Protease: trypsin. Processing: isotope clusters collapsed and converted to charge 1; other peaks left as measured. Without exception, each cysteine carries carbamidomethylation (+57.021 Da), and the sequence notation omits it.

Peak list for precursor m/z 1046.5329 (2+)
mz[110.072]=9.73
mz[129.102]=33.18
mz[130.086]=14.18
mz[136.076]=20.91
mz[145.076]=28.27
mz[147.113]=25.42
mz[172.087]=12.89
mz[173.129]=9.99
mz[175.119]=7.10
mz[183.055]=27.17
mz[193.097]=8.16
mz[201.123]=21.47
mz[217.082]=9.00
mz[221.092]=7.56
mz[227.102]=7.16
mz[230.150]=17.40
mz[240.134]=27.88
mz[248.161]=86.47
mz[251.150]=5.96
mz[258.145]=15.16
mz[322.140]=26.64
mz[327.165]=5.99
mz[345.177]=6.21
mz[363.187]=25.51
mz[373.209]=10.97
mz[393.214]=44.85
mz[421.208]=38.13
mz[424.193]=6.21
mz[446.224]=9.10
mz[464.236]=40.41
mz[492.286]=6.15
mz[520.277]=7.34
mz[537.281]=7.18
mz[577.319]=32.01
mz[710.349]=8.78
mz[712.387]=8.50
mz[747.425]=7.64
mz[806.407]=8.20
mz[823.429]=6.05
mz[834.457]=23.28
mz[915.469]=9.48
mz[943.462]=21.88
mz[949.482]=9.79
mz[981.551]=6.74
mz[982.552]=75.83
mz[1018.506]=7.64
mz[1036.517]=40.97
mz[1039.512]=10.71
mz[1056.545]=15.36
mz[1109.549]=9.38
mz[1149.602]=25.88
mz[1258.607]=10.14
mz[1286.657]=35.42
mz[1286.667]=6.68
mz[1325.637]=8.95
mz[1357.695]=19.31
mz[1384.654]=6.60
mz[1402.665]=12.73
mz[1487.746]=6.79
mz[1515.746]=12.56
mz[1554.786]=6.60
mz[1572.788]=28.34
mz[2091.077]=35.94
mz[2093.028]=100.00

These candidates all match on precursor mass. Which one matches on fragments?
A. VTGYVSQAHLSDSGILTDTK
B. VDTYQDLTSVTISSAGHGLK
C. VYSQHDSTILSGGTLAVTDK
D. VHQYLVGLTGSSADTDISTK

Candidate A. b and y ions matched in the spectrum: 23 for A, 1 for B, 4 for C and 2 for D.

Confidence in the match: secure
Assigned peaks: 248.161 (y2), 393.214 (a4), 1036.517 (y10), 464.236 (y4), 421.208 (b4), 1286.657 (y12), 129.102 (y1-H2O), 577.319 (y5), 1572.788 (y15), 240.134 (b3-H2O), 322.140 (int. TGY), 1149.602 (y11), 363.187 (y3), 147.113 (y1), 834.457 (y8), 943.462 (b9), 201.123 (b2), 136.076 (imm Y), 1357.695 (y13), 230.150 (a3), 1056.545 (b10), 258.145 (b3), 130.086 (y1-NH3), 1402.665 (b14), 1515.746 (b15), 1039.512 (b10-NH3), 1258.607 (b12), 173.129 (a2), 949.482 (y9), 110.072 (imm H), 915.469 (a9), 446.224 (y4-H2O), 217.082 (int. TD), 806.407 (b8), 193.097 (int. GY-CO), 747.425 (y7), 1018.506 (y10-H2O), 221.092 (int. GY), 520.277 (b5), 1487.746 (a15), 1384.654 (b14-H2O), 1554.786 (y15-H2O), 424.193 (int. SQAH), 345.177 (y3-H2O), 492.286 (a5), 251.150 (int. HL)